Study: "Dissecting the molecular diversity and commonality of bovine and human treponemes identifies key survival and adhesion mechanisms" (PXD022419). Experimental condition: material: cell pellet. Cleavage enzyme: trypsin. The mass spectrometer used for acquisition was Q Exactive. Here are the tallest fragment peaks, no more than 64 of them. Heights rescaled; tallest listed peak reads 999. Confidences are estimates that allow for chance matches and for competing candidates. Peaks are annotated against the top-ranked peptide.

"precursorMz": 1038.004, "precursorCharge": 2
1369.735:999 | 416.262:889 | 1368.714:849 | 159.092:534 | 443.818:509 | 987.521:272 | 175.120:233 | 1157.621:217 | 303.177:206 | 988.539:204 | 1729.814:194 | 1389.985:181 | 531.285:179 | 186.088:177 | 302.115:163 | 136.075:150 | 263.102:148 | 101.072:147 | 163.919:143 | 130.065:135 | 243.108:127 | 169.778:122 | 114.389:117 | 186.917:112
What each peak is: 175.120 (y1) | 303.177 (y3) | 416.262 (y4) | 531.285 (y5) | 987.521 (y10) | 1157.621 (y12) | 1368.714 (y14) | 302.115 (b2) | 186.088 (int(GQ)) | 243.108 (int(GQG)) | 101.072 (Imm-Q) | 136.075 (Imm-Y) | 159.092 (Imm-W)
Possible sequences:
  WDGQGYPNGLSGQAIDLGAR 90%
Chemical formula: C90H135N27O30
Calculated mass: 2073.9868 Da
Intensity explained: 59%
Bonds covered: 8 of 19
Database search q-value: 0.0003